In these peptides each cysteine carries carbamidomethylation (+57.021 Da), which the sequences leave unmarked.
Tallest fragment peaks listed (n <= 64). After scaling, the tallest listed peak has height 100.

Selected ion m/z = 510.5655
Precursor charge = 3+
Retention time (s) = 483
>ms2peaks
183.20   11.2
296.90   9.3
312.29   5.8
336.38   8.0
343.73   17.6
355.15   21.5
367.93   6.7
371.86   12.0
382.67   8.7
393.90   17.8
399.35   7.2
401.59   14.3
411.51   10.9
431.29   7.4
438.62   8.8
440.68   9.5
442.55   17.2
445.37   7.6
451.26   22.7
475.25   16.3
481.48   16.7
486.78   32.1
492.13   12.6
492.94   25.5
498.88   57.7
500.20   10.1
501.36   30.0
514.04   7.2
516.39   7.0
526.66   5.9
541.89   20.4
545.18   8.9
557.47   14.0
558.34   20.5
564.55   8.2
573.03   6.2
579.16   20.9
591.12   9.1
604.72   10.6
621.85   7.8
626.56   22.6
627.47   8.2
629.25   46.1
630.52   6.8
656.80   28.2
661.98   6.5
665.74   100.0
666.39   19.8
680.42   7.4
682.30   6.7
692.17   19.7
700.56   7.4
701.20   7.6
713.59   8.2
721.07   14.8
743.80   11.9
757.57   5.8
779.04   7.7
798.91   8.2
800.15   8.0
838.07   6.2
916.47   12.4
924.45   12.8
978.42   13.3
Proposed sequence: AQADKDDYAHHMK [99%]
PTMs: none | Chemical formula: C64H96N20O22S | Theoretical neutral mass: 1528.6729 Da | Intensity explained: 31% | Protein's organism: Trichococcus patagoniensis | Stretches of unproven order: K5-D6, H11-M12
Assignments: [(312.29, "y5^2"), (393.90, "y6^2"), (445.37, "b8-H2O^2"), (451.26, "y7^2"), (486.78, "y12^3"), (558.34, "b10^2"), (573.03, "y9^2"), (629.25, "b6"), (630.52, "y10^2"), (665.74, "y11^2"), (692.17, "b12^2"), (978.42, "b9")]

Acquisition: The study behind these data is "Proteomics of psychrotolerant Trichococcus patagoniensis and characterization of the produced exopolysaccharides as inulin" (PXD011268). Material from Trichococcus patagoniensis was analysed. Cells lysed by French press; 40 µg protein run briefly on SDS gel, Coomassie stained, reduced and carbamidomethylated, cut into 4 slices, in-gel trypsin digestion; nanoLC–LTQ-Orbitrap XL MS/MS. Conditions of this sample: strain: DSM 18806T; material: cells; treatment: growth at 30 °C; extract: French press lysate, in-gel tryptic digest; fraction: gel slice a. Proteins were cut into peptides with trypsin. Method used for fragmentation: CID. Fragments were measured at unit resolution, so match them within 0.5 m/z.